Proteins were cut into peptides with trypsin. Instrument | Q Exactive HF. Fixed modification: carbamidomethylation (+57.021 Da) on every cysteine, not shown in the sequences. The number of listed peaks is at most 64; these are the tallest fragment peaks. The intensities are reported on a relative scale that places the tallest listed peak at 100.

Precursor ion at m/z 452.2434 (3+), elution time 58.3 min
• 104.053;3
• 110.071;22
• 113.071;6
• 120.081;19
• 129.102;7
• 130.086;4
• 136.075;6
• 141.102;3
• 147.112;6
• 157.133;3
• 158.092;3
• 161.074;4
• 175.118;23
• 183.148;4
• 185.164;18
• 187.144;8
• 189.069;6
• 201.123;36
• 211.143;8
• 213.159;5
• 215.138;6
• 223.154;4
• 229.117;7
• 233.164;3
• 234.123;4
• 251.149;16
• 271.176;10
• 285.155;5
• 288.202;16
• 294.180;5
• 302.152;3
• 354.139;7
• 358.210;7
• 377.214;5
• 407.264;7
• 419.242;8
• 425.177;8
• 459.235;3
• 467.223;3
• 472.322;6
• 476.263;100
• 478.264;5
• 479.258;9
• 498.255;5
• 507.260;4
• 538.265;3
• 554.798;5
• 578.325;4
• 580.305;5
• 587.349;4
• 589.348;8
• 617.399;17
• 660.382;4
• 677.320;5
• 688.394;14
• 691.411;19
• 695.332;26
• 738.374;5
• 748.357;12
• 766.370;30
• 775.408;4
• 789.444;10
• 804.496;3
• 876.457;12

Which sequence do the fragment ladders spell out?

Neutral precursor mass: 1353.708 Da, from m/z 452.2434 at charge 3+.

The y series is read from the C-terminus and starts from water plus a proton (19.018):
y1 175.118: +156.100 = R
y2 288.202: +113.084 = L/I
y3 419.242: +131.040 = M
y4 476.263: +57.021 = G
y5 589.348: +113.085 = L/I
y6 660.382: +71.034 = A
y7 775.408: +115.026 = D
y8 876.457: +101.049 = T
Spacing between the final y ion and MH+: 478.26 = a gap that this step does not resolve

The b-ion series, read from the N-terminus, with a start of 1.007 (one proton):
b2 229.117: +228.110 = perhaps D + L/I, or E + V, or M + P (order unknown)
b4 479.258: +250.141 = perhaps H + L/I (order unknown)
b5 580.305: +101.047 = T
b6 695.332: +115.027 = D
b7 766.370: +71.038 = A

These steps get as far as [228.110 Da][250.141 Da]TDALGMLR, leaving the gaps open. I and L are not distinguished.

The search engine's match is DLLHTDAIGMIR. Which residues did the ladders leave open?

228.110: DL, 228.111 by calculation
250.141: LH, 250.143 by calculation
Total: 1353.707 Da calculated, 1353.708 Da from the precursor.

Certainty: 0.99
Labelled peaks: 476.263 (y4+) | 201.123 (a2+) | 766.370 (b7+) | 695.332 (b6+) | 175.118 (y1+) | 110.071 (Imm-H) | 288.202 (y2+) | 251.149 (int(LH)) | 748.357 (b7-H2O+) | 876.457 (y8+) | 271.176 (y2-NH3+) | 479.258 (b4+) | 419.242 (y3+) | 589.348 (y5+) | 425.177 (int(HTDA)) | 354.139 (int(HTD)) | 229.117 (b2+) | 189.069 (int(GM)) | 498.255 (y9-H2O++) | 738.374 (a7+) | 677.320 (b6-H2O+) | 554.798 (y10-H2O++) | 580.305 (b5+) | 660.382 (y6+) | 775.408 (y7+) | 507.260 (y9++) | 161.074 (int(GM-CO)) | 223.154 (int(LH-CO)) | 104.053 (Imm-M) | 459.235 (y4-NH3+) | 467.223 (int(LHTD)) | 158.092 (y1-NH3+) | 302.152 (int(IGM))